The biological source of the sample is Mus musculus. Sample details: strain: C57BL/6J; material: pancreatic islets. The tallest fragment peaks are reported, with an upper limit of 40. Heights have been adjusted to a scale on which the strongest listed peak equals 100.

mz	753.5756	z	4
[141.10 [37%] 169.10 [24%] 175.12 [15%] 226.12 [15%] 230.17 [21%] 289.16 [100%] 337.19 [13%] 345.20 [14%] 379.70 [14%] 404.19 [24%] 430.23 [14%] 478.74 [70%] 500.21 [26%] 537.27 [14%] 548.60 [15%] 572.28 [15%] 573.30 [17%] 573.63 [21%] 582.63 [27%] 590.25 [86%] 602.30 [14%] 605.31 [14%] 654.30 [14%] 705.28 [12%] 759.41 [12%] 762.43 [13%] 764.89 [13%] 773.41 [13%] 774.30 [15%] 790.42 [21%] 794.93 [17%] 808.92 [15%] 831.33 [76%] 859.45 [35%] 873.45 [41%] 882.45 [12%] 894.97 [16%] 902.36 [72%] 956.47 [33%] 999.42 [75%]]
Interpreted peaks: 175.12 -> y1, 289.16 -> y3, 404.19 -> y4, 590.25 -> y6, 705.28 -> y7, 345.20 -> b1, 602.30 -> b4, 379.70 -> b5++, 654.30 -> b9++, 548.60 -> b13+++, 572.28 -> b14+++, 774.30 -> y8-H3PO4, 831.33 -> y9-H3PO4, 902.36 -> y10-H3PO4, 999.42 -> y11-H3PO4, 500.21 -> y11-H3PO4++, 956.47 -> b7-H3PO4, 478.74 -> b7-H3PO4++, 605.31 -> b9-H3PO4++, 773.41 -> b13-H3PO4++, 808.92 -> b14-H3PO4++, 873.45 -> b15-H3PO4++, 141.10 -> int(PA-CO), 169.10 -> int(PA), 226.12 -> int(PAG), 337.19 -> int(PPAA), 537.27 -> int(PPAAAE), 230.17 -> intact tag
Best match: [+229.1629]-DGAERES[+79.9663]PRPPAAAEAPAGS[+79.9663]DGEDGGR
Est. probability: 0.99
Elemental formula: C112[13C]4H186N37[15N]O52P2
Monoisotopic mass: 3010.2658 Da
Backbone bonds with an ion: 11 of 26
Protein: La-related protein 1 (Larp1, Q6ZQ58)
Residues: 62-88
Measured neutral mass: 3010.273 Da
Residues whose order the peaks leave open: G2-E4, E6-R9, P10-A13, E15-S20, G22-E23